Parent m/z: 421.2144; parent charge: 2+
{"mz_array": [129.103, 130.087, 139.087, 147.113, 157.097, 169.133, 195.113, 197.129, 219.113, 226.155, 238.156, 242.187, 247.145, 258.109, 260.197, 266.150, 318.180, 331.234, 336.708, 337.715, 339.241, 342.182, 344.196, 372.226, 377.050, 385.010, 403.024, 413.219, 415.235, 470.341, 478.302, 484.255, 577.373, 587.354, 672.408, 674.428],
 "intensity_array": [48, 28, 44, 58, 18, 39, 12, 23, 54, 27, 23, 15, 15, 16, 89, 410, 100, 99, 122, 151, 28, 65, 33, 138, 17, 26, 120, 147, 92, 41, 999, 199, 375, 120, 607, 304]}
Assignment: S(+79.97)PVFALK
P(correct): 99%
PTMs: phosphorylation on S1
Share of listed intensity explained: 73%
Bonds covered: 6 of 6
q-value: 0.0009
Source protein: Targeting protein for Xklp2 (Tpx2, A2APB8)
Protein positions: 486-492
Protein's organism: Mus musculus
Observed mass: 840.414 Da
Peak labels: 129.10 -> y1-H2O+; 130.09 -> y1-NH3+; 147.11 -> y1+; 169.13 -> internal PV-CO; 197.13 -> internal PV; 219.11 -> internal FA; 242.19 -> y2-H2O+; 247.15 -> internal VF; 260.20 -> y2+; 266.15 -> b3-H3PO4+; 318.18 -> internal VFA; 331.23 -> y3+; 337.72 -> y6++; 344.20 -> internal PVF; 372.23 -> precursor-H3PO4++; 413.22 -> b4-H3PO4+; 415.24 -> internal PVFA; 478.30 -> y4+; 484.26 -> b5-H3PO4+; 577.37 -> y5+; 674.43 -> y6+

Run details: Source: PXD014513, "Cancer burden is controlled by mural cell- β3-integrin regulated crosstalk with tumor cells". The sample material stems from Mus musculus. The study asks how beta3-integrin on mural cells (pericytes) controls paracrine crosstalk with tumor cells. Phosphoproteomes were compared between wild-type and beta3-integrin-null pericytes, and between B16F0 melanoma cells treated for 24 hours with conditioned medium from wild-type or beta3-integrin-null pericytes. The sample: extract: TiO2 phosphopeptide enrichment. The peptides come from proteins digested with trypsin. MS instrument: Q Exactive Plus.